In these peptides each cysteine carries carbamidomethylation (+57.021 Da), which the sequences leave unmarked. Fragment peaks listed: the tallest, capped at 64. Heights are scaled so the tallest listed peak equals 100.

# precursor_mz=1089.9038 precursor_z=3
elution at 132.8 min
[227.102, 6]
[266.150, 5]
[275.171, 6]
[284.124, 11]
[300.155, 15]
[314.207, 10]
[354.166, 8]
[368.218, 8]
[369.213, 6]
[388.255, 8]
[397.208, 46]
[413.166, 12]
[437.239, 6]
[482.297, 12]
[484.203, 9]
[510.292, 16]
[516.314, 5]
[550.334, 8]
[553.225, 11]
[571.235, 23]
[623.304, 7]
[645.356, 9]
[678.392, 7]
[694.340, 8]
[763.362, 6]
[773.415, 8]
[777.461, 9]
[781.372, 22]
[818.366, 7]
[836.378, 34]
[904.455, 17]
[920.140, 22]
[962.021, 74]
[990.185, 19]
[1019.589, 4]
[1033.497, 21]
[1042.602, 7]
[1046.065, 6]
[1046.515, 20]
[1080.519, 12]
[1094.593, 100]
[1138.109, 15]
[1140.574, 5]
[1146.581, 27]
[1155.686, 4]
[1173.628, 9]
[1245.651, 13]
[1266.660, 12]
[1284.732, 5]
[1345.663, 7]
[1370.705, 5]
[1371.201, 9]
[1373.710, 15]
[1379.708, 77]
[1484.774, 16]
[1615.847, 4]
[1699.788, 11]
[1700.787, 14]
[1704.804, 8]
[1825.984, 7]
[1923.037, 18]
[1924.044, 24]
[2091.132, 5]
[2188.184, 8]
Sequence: ADIPLPEGEASPPAPPLKQ[+0.9840]VLEMQEQLQKL 85%
Mods: deamidation on Q19
Formula: C146H239N35O47S
Mass error: -6.5 ppm
Explained intensity: 60%
Bonds covered: 13 of 29
From protein: V-type proton ATPase 116 kDa subunit a 2 (ATP6V0A2, Q9Y487)
Protein's organism: Homo sapiens
Precursor neutral mass: 3266.690 Da
Order not shown by the fragments: A1-I3, P6-E7, G8-E9, P13-A14, P16-L17, K18-L21, E22-L27, Q28-L30
Peak labels:
- PE internal, 227.102
- PPA internal, 266.150
- PEG internal, 284.124
- b3, 300.155
- a4, 369.213
- y3, 388.255
- b4, 397.208
- b5, 510.292
- b9-H2O, 904.455
- y16++, 962.021
- y27+++, 990.185
- y18++, 1046.065
- b11, 1080.519
- y19++, 1094.593
- y20++, 1138.109
- y9, 1146.581
- y21++, 1173.628
- y23++, 1266.660
- b14, 1345.663
- y25-H2O++, 1370.705
- y25-NH3++, 1371.201
- y25++, 1379.708
- y27++, 1484.774
- y13, 1615.847
- y15, 1825.984
- y16, 1923.037
- y16 iso1, 1924.044
- y18, 2091.132
- y19, 2188.184

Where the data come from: Sample species: Homo sapiens. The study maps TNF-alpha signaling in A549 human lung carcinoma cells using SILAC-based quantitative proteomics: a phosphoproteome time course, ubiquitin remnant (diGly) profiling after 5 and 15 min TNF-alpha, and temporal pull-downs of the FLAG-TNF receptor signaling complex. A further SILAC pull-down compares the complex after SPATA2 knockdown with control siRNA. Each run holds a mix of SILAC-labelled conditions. Fragmentation type: HCD.